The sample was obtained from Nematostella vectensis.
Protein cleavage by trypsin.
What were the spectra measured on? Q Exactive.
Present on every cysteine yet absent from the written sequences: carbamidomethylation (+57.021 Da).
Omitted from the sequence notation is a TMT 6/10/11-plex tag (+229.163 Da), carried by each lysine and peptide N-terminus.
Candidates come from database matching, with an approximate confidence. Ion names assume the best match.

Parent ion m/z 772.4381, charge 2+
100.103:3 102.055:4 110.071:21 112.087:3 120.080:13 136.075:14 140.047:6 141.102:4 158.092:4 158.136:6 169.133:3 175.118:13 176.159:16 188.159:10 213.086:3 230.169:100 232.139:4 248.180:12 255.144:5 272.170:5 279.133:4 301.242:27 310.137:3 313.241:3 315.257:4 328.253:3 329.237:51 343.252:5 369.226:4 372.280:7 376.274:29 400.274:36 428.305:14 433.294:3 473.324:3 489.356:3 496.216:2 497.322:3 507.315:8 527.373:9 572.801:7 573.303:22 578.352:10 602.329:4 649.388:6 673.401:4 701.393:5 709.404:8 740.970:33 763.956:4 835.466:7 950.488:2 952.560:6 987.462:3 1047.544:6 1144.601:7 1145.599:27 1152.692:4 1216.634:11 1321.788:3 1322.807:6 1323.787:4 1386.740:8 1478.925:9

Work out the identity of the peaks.
intact tag 230.17; a1 301.24; int(PPD) 310.14; b1 329.24; a2 372.28; y1 376.27; b2 400.27; int(PPDW) 496.22; b3 497.32; y2 507.32; y8(2+) 572.80; y3 578.35; y4 649.39; b5 709.40; y5 835.47; y6 950.49; y7 1047.54; y8 1144.60

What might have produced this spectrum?
VAPPDWAAMK 99%